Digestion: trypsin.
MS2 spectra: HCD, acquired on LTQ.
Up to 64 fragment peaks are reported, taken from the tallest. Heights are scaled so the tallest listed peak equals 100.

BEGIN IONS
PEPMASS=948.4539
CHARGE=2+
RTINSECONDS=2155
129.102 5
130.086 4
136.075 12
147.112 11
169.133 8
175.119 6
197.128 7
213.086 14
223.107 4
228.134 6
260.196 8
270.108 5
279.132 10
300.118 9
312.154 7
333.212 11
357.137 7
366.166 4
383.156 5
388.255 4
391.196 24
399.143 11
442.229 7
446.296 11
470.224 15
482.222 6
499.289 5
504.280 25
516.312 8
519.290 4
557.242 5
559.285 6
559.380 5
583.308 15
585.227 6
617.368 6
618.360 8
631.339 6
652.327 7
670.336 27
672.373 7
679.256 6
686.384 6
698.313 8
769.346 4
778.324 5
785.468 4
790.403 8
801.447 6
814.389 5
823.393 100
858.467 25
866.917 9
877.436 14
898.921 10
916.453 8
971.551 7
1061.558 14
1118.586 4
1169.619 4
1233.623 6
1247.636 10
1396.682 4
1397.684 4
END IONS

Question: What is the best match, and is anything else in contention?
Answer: {"VPDSTYDM[Oxidation]IGGLDQQIK": "99%"}

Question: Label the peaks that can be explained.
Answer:
y1-H2O 129.102
y1-NH3 130.086
imm(Y) 136.075
y1 147.112
a2 169.133
b2 197.128
int(IGG) 228.134
y2 260.196
int(PDS) 300.118
b3 312.154
y3 388.255
b5-H2O 482.222
y4-NH3 499.289
y4 516.312
y5 631.339
int(PDSTYD) 679.256
b7 778.324
y7 801.447
y8 858.467
y16-CH4SO(2+) 866.917
y16(2+) 898.921
prec-CH4SO(2+) 916.453
y9 971.551
y10 1118.586
y11-CH4SO 1169.619
y11 1233.623
y12 1396.682
y12 isotope 1397.684

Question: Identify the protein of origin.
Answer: 26S proteasome regulatory subunit 8 homolog A (RPT6A, Q9C5U3), residues 155 to 171; it is shared, with other genes numbering 1.

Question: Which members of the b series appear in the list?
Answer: b2, b3 and b7.